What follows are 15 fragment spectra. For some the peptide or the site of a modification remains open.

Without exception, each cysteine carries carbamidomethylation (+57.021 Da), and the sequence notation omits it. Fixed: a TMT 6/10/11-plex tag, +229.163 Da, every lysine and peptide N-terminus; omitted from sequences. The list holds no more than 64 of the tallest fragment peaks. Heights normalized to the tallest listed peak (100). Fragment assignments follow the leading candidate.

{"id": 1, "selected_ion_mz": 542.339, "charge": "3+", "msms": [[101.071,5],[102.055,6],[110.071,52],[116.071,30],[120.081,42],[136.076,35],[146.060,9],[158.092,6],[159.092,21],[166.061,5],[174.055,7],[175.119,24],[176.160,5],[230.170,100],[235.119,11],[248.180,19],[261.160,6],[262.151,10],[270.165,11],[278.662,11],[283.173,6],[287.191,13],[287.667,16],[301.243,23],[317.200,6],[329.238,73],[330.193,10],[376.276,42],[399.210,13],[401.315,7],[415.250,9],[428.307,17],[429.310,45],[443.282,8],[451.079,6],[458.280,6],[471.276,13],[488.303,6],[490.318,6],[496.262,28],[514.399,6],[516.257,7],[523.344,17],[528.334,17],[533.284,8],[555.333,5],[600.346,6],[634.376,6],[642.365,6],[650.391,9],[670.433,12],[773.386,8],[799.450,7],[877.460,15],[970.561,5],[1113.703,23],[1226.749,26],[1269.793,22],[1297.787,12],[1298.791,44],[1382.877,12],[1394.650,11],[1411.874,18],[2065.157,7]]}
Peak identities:
| m/z | ion |
|---|---|
| 102.06 | imm. E |
| 116.07 | y1 |
| 230.17 | cleaved tag |
| 301.24 | a1 |
| 329.24 | b1 |
| 555.33 | b3 |
| 642.37 | b4 |
| 1226.75 | b7 |
| 1269.79 | a8 |
| 1297.79 | b8 |
Peptide call: VPESIKNALVP, probability 0.98
Calculated mass: 1623.9965 Da; Neutral mass: 1623.995 Da

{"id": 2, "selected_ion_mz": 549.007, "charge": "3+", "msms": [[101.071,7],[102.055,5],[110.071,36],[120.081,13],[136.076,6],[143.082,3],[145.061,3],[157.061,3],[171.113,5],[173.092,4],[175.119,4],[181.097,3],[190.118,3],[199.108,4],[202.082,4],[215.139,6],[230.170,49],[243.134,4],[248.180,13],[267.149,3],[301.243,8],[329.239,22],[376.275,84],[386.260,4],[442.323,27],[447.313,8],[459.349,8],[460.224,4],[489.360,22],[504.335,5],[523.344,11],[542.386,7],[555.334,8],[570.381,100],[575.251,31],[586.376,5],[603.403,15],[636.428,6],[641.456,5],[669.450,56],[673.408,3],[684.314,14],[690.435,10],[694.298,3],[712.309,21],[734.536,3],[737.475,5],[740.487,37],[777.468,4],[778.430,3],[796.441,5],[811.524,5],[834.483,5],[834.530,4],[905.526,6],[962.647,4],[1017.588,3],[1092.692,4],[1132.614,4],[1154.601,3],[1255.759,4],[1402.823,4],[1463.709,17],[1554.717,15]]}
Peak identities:
| m/z | ion |
|---|---|
| 101.07 | imm. Q |
| 143.08 | int AA |
| 145.06 | int GS |
| 171.11 | int VA |
| 202.08 | int SN |
| 230.17 | cleaved tag |
| 301.24 | a1 |
| 329.24 | b1 |
| 376.28 | y1 |
| 442.32 | b2 |
| 489.36 | y2 |
| 542.39 | a3 |
| 570.38 | b3 |
| 586.38 | y3-NH3 |
| 603.40 | y3 |
| 641.46 | a4 |
| 669.45 | b4 |
| 673.41 | y4-NH3 |
| 690.44 | y4 |
| 740.49 | b5 |
| 777.47 | y5 |
| 811.52 | b6 |
| 834.48 | y6 |
| 905.53 | y7 |
Peptide call: VIQVAAGSSNLK, probability 0.99
Calculated mass: 1643.9976 Da; Neutral mass: 1643.999 Da

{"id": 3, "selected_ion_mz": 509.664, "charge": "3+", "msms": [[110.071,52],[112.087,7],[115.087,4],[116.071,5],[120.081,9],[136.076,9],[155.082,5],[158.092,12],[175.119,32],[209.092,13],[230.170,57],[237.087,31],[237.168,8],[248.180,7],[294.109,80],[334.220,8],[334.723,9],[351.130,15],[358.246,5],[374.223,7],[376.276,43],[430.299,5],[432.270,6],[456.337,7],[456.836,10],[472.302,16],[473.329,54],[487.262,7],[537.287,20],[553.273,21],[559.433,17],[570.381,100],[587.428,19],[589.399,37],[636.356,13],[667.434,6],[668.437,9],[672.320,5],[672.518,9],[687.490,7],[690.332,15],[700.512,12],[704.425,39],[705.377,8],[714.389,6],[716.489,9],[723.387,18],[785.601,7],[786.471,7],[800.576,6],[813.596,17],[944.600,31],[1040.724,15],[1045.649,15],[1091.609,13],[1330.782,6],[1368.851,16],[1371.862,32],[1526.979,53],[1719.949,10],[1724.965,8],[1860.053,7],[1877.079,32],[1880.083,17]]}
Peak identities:
| m/z | ion |
|---|---|
| 112.09 | imm. R-NH3 |
| 158.09 | y1-NH3 |
| 175.12 | y1 |
| 230.17 | cleaved tag |
| 456.84 | b4++ |
| 487.26 | y4 |
| 559.43 | a1 |
| 587.43 | b1 |
| 672.52 | a2 |
| 700.51 | b2 |
| 714.39 | y6 |
| 785.60 | a3 |
| 813.60 | b3 |
| 1040.72 | b5 |
| 1526.98 | precursor |
Peptide call: KLIVQPNTR, probability 0.90
Calculated mass: 1525.9710 Da; Neutral mass: 1525.970 Da

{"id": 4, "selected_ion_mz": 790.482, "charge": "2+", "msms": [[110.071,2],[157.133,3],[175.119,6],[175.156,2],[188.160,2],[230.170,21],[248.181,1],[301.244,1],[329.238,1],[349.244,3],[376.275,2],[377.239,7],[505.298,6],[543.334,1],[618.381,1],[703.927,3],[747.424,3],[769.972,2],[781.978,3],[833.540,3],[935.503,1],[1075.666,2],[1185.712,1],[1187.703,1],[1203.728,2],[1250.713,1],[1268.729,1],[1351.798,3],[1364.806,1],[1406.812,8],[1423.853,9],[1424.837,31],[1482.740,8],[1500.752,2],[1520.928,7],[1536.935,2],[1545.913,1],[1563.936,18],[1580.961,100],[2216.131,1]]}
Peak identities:
| m/z | ion |
|---|---|
| 175.12 | y1 |
| 230.17 | cleaved tag |
| 349.24 | a1 |
| 377.24 | b1 |
| 505.30 | b2 |
| 618.38 | b3 |
| 747.42 | b4 |
| 833.54 | y5 |
| 935.50 | b6 |
| 1075.67 | y7 |
| 1185.71 | y8-H2O |
| 1203.73 | y8 |
Peptide call: FQLETSLKR, probability 0.90
Calculated mass: 1578.9499 Da; Neutral mass: 1578.949 Da

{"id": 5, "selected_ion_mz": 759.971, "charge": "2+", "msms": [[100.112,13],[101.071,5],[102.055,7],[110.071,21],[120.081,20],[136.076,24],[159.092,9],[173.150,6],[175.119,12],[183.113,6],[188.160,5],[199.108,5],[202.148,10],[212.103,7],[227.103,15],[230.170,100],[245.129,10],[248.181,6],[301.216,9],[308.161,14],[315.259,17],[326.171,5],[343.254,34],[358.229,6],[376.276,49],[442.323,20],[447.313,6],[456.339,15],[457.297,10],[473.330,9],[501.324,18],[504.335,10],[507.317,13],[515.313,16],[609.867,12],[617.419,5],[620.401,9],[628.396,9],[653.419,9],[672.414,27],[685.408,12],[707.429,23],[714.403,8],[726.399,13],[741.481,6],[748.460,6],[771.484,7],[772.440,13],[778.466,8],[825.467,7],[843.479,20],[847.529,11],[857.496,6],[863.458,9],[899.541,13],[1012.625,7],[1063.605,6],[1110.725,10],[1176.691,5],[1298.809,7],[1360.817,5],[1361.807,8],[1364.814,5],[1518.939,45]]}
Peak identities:
| m/z | ion |
|---|---|
| 101.07 | imm. Q |
| 230.17 | cleaved tag |
| 315.26 | a1 |
| 343.25 | b1 |
| 376.28 | y1 |
| 456.34 | b2 |
| 507.32 | y2 |
| 620.40 | y3 |
| 672.41 | b4 |
| 748.46 | y4 |
| 771.48 | b5 |
| 847.53 | y5 |
| 899.54 | b6 |
| 1012.63 | b7 |
| 1063.61 | y7 |
| 1176.69 | y8 |
| 1518.94 | precursor |
Peptide call: LLTDVQLMK, probability 0.99
Calculated mass: 1517.9257 Da; Neutral mass: 1517.927 Da

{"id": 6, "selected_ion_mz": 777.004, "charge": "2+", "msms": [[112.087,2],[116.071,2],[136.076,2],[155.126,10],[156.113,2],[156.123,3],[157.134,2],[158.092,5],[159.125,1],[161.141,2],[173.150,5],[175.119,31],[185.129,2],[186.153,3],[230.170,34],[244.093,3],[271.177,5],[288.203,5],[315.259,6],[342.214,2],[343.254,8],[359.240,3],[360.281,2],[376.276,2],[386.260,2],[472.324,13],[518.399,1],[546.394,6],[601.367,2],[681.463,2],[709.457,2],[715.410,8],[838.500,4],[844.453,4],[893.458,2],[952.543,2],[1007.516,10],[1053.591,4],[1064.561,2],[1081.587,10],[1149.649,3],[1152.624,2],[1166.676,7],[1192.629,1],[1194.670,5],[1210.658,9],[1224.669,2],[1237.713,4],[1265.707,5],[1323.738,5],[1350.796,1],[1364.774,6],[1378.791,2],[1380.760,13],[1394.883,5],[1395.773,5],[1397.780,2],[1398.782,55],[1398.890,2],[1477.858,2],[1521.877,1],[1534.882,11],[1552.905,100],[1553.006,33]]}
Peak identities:
| m/z | ion |
|---|---|
| 230.17 | cleaved tag |
| 376.28 | y1 |
| 386.26 | b2 |
| 1553.01 | precursor |
Peptide call: GVSSLFKK, probability 0.90
Calculated mass: 1551.9957 Da; Neutral mass: 1551.993 Da

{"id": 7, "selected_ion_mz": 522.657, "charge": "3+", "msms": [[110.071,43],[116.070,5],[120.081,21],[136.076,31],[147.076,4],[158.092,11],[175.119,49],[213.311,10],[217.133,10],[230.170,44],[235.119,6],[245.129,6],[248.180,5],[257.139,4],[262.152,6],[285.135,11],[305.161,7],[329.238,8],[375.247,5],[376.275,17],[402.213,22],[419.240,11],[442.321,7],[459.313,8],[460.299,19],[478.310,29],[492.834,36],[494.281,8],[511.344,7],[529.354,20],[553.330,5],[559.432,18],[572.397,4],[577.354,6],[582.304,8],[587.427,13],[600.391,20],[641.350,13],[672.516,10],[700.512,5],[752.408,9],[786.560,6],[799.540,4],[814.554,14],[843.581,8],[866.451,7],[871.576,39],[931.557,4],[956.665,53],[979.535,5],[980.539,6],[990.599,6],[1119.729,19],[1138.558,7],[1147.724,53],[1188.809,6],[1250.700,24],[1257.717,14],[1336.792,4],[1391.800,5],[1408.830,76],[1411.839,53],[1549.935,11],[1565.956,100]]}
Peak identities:
| m/z | ion |
|---|---|
| 120.08 | imm. F |
| 136.08 | imm. Y |
| 158.09 | y1-NH3 |
| 175.12 | y1 |
| 230.17 | cleaved tag |
| 305.16 | y2-NH3 |
| 402.21 | y3-NH3 |
| 419.24 | y3 |
| 492.83 | b5++ |
| 559.43 | a1 |
| 582.30 | y4 |
| 587.43 | b1 |
| 672.52 | a2 |
| 700.51 | b2 |
| 752.41 | y6 |
| 786.56 | a3 |
| 814.55 | b3 |
| 843.58 | a4 |
| 866.45 | y7 |
| 871.58 | b4 |
| 979.54 | y8 |
| 980.54 | y8 13C |
| 1119.73 | a6 |
| 1147.72 | b6 |
| 1565.96 | precursor |
Peptide call: KLNGLYPFR, probability 0.99
Calculated mass: 1564.9495 Da; Neutral mass: 1564.949 Da

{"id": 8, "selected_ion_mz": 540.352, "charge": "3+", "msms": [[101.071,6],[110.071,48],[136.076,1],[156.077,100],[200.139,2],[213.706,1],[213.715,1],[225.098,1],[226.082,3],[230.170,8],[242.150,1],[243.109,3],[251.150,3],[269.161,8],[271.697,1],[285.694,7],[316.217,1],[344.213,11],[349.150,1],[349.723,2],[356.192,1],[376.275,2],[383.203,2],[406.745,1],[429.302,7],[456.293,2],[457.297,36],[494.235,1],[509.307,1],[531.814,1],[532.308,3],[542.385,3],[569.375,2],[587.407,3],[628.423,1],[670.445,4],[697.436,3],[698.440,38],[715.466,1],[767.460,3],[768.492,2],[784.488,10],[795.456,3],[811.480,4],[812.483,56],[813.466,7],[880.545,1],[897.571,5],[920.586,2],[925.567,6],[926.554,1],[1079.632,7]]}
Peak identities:
| m/z | ion |
|---|---|
| 230.17 | cleaved tag |
| 628.42 | b4 |
| 920.59 | y6 |
Peptide call: ATLLAPPKPPR, probability 0.60
Neutral mass: 1618.034 Da

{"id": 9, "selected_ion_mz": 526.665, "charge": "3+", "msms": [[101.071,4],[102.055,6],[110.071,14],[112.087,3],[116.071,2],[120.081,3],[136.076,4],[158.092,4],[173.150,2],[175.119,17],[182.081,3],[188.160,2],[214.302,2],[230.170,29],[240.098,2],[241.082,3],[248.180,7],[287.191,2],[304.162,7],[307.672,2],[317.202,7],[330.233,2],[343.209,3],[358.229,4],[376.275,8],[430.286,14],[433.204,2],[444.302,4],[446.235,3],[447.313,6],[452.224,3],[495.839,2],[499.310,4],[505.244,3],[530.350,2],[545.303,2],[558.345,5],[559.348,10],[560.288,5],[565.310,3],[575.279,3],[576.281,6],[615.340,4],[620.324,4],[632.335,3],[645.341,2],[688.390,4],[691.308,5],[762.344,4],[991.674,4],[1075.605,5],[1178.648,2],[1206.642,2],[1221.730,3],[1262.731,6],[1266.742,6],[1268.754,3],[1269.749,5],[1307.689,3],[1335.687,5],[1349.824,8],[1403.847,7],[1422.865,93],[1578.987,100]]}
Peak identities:
| m/z | ion |
|---|---|
| 102.06 | imm. E |
| 230.17 | cleaved tag |
| 287.19 | b1 |
| 330.23 | a2 |
| 358.23 | b2 |
| 376.28 | y1 |
| 495.84 | y5++ |
| 645.34 | b5 |
Peptide call: GATEGLSKK, probability 0.90
Calculated mass: 1576.9757 Da; Neutral mass: 1576.973 Da

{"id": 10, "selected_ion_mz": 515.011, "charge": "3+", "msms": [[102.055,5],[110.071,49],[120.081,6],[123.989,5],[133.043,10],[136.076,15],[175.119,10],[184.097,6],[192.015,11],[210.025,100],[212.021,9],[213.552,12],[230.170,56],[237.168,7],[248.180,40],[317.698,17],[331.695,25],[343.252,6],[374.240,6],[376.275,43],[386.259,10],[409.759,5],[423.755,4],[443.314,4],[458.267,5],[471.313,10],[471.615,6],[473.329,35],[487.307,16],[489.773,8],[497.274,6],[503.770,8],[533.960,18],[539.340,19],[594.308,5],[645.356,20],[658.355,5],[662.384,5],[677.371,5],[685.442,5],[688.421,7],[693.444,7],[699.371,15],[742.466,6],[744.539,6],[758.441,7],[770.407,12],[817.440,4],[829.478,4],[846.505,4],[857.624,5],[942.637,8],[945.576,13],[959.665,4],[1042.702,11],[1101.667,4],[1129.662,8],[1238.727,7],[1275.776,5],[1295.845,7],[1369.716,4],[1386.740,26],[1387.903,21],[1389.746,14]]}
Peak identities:
| m/z | ion |
|---|---|
| 102.06 | imm. E |
| 230.17 | cleaved tag |
| 237.17 | y2++ |
| 376.28 | y1 |
| 443.31 | a3 |
| 471.31 | b3 |
| 473.33 | y2 |
Peptide call: AVAKLEPK, probability 0.80
Neutral mass: 1542.011 Da

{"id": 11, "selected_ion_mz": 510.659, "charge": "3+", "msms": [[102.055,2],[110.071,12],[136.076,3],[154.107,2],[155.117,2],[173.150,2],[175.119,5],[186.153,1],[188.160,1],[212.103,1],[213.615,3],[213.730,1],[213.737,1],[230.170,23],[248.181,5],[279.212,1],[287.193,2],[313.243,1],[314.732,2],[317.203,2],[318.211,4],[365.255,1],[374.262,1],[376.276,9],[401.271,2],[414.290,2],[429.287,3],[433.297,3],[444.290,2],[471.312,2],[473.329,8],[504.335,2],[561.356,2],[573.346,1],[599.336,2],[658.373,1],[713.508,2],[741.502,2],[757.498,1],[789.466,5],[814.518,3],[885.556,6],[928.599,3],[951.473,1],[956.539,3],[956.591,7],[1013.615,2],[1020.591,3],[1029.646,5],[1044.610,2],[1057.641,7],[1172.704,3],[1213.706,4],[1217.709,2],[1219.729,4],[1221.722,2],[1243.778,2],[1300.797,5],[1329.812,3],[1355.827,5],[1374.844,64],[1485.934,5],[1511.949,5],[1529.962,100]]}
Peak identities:
| m/z | ion |
|---|---|
| 230.17 | cleaved tag |
| 287.19 | b1 |
| 376.28 | y1 |
| 504.34 | y2 |
| 713.51 | a3 |
| 741.50 | b3 |
| 789.47 | y5 |
| 1243.78 | y7 |
| 1529.96 | precursor |
Peptide call: GPKPSTQK, probability 0.90
Calculated mass: 1528.9546 Da; Neutral mass: 1528.955 Da

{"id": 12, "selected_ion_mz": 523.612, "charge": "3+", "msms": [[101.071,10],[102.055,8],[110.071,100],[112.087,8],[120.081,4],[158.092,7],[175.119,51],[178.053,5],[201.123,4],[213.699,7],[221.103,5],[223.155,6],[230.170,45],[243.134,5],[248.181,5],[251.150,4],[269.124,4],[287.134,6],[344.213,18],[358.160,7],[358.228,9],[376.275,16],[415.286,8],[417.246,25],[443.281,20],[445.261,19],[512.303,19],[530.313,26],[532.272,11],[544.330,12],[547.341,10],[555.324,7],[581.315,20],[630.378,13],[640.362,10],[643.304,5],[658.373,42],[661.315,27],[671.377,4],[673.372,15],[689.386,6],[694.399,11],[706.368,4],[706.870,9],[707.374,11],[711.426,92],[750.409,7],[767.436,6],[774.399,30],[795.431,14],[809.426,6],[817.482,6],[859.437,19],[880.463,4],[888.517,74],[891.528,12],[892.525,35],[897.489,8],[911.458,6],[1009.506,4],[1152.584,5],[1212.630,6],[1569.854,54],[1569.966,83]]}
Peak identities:
| m/z | ion |
|---|---|
| 101.07 | imm. Q |
| 102.06 | imm. E |
| 110.07 | imm. H |
| 112.09 | imm. R-NH3 |
| 158.09 | y1-NH3 |
| 175.12 | y1 |
| 230.17 | cleaved tag |
| 287.13 | y2-NH3 |
| 344.21 | b1 |
| 358.16 | int LED |
| 415.29 | a2 |
| 417.25 | y3 |
| 443.28 | b2 |
| 512.30 | b3-H2O |
| 530.31 | b3 |
| 532.27 | y4 |
| 630.38 | a4 |
| 640.36 | b4-H2O |
| 643.30 | y5-H2O |
| 658.37 | b4 |
| 661.32 | y5 |
| 767.44 | a5 |
| 774.40 | y6 |
| 795.43 | b5 |
| 911.46 | y7 |
| 1152.58 | b8 |
Peptide call: NVSQHLEDLER, probability 0.99
Calculated mass: 1567.8157 Da; Neutral mass: 1567.814 Da

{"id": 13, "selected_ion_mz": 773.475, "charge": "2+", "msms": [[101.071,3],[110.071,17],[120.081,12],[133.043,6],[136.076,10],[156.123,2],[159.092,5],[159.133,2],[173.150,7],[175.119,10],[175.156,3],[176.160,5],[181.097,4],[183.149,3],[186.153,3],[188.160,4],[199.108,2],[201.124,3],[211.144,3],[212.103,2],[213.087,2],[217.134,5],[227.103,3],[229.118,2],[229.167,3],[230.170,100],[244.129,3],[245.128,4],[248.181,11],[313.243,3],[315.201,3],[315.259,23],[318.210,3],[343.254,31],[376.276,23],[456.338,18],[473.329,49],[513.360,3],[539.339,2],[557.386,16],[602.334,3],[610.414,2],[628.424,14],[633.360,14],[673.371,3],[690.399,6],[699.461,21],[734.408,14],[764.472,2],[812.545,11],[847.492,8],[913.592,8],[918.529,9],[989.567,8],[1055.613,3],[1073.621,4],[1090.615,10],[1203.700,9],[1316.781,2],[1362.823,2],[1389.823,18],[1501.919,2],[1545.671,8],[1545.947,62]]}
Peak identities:
| m/z | ion |
|---|---|
| 133.04 | imm. C(cam) |
| 230.17 | cleaved tag |
| 244.13 | int TAA |
| 315.26 | a1 |
| 343.25 | b1 |
| 376.28 | y1 |
| 456.34 | b2 |
| 473.33 | y2 |
| 557.39 | b3 |
| 610.41 | b4-H2O |
| 628.42 | b4 |
| 633.36 | y3 |
| 699.46 | b5 |
| 734.41 | y4 |
| 764.47 | precursor-H2O++ |
| 812.55 | b6 |
| 847.49 | y5 |
| 913.59 | b7 |
| 918.53 | y6 |
| 989.57 | y7 |
| 1055.61 | b8-H2O |
| 1073.62 | b8 |
| 1090.62 | y8 |
| 1203.70 | y9 |
| 1545.95 | precursor |
Peptide call: ILTAALTCPK, probability 0.99
Calculated mass: 1544.9366 Da; Neutral mass: 1544.935 Da

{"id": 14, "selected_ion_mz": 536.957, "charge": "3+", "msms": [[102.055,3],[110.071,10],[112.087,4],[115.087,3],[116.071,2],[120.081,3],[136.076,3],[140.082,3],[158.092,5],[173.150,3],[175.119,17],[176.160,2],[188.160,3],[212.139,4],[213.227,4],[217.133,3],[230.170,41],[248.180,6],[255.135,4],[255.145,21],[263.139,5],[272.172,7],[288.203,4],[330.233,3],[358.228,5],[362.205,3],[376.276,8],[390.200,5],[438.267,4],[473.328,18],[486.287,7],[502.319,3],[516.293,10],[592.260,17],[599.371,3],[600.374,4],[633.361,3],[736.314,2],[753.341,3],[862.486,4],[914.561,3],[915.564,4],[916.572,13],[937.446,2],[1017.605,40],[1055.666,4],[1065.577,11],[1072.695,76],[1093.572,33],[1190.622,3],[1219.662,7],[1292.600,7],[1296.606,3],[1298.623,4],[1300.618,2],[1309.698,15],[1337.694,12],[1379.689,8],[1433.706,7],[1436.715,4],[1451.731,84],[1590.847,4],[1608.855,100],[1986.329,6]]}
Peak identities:
| m/z | ion |
|---|---|
| 112.09 | imm. R-NH3 |
| 120.08 | imm. F |
| 158.09 | y1-NH3 |
| 175.12 | y1 |
| 230.17 | cleaved tag |
| 255.15 | y2-NH3 |
| 272.17 | y2 |
| 362.21 | a1 |
| 390.20 | b1 |
| 502.32 | int GSK |
| 516.29 | y4 |
| 592.26 | b3 |
| 599.37 | int GSKP |
| 736.31 | b5 |
| 1017.61 | y7 |
| 1065.58 | a6 |
| 1093.57 | b6 |
| 1190.62 | b7 |
| 1219.66 | y9 |
| 1309.70 | a8 |
| 1337.69 | b8 |
| 1608.86 | precursor |
Peptide call: CSDGSKPFPR, probability 0.99
Calculated mass: 1607.8496 Da; Neutral mass: 1607.849 Da

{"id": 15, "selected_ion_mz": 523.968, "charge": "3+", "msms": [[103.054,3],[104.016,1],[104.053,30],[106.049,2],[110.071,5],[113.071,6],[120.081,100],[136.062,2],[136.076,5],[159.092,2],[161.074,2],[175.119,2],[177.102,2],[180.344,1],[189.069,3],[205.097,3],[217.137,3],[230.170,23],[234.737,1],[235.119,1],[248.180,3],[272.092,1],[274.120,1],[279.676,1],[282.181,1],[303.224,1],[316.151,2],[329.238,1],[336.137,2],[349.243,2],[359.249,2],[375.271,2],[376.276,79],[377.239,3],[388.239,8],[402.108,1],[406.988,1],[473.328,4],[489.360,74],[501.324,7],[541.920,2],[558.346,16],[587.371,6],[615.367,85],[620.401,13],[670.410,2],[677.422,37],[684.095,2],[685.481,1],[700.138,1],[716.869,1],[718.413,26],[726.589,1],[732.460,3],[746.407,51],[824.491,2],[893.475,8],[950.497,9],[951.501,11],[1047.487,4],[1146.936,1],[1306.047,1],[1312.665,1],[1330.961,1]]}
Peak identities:
| m/z | ion |
|---|---|
| 104.05 | imm. M |
| 120.08 | imm. F |
| 161.07 | int GM-CO |
| 177.10 | int FG-CO |
| 189.07 | int GM |
| 205.10 | int FG |
| 230.17 | cleaved tag |
| 336.14 | int GMF |
| 359.25 | y1-NH3 |
| 376.28 | y1 |
| 388.24 | b2 |
| 473.33 | a3 |
| 489.36 | y2 |
| 501.32 | b3 |
| 558.35 | b4 |
| 587.37 | a5 |
| 615.37 | b5 |
| 620.40 | y3 |
| 677.42 | y4 |
| 718.41 | a6 |
| 746.41 | b6 |
| 824.49 | y5 |
| 893.48 | b7 |
| 950.50 | b8 |
Peptide call: GTLGGMFGMLK, probability 0.99
Calculated mass: 1568.8824 Da; Neutral mass: 1568.882 Da

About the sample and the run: This sample is of Homo sapiens origin. The peptides result from digestion with trypsin. Acquired on Q Exactive HF-X. Note that fragments of known charge are reported as if singly charged.